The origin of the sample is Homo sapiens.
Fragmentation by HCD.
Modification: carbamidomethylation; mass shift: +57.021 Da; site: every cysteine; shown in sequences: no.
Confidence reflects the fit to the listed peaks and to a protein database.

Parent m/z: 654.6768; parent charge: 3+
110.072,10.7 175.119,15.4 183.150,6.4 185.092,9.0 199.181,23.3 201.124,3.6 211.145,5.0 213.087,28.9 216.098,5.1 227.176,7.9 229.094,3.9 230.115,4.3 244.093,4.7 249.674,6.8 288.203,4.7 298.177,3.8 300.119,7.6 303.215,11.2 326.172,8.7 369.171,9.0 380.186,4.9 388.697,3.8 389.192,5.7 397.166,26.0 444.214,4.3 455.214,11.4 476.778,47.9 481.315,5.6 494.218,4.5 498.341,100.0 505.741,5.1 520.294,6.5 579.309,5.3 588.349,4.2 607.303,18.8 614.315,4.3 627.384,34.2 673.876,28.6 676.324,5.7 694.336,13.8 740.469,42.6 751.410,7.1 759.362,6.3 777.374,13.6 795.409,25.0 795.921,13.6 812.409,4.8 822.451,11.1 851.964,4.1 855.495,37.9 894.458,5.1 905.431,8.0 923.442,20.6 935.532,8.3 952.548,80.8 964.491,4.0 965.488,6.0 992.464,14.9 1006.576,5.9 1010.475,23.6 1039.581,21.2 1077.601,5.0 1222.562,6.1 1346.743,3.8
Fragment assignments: 175.119 -> y1, 288.203 -> y2, 498.341 -> y4, 249.674 -> y4++, 627.384 -> y5, 740.469 -> y6, 855.495 -> y7, 952.548 -> y8, 476.778 -> y8++, 1039.581 -> y9, 520.294 -> y9++, 851.964 -> y15++, 397.166 -> b3, 494.218 -> b4, 607.303 -> b5, 694.336 -> b6, 923.442 -> b8, 1010.475 -> b9, 505.741 -> b9++, 1222.562 -> b11, 894.458 -> b16++, 481.315 -> y4-NH3, 676.324 -> b6-H2O, 777.374 -> b7-H2O, 389.192 -> b7-H2O++, 905.431 -> b8-H2O, 992.464 -> b9-H2O, 369.171 -> a3, 579.309 -> a5, 183.150 -> int. PI-CO, 185.092 -> int. SP, 199.181 -> int. IL-CO, 201.124 -> int. IS, 211.145 -> int. PI, 213.087 -> int. PD, 216.098 -> int. QS, 227.176 -> int. IL, 230.115 -> int. TQ, 298.177 -> int. PIS, 300.119 -> int. SPD, 326.172 -> int. PDL, 455.214 -> int. PDLE, 614.315 -> int. PISTQS, 110.072 -> Imm-H
Putative peptide: CVHPISTQSPDLEPILR
Confidence: very high
Mods: only the fixed ones
Chemical formula: C85H140N24O27S
Backbone bonds with an ion: 13 of 16
From protein: Kininogen-1 (KNG1, P01042)
Organism: Homo sapiens
Residues whose order the peaks leave open: C1-V2, T7-Q8, P14-I15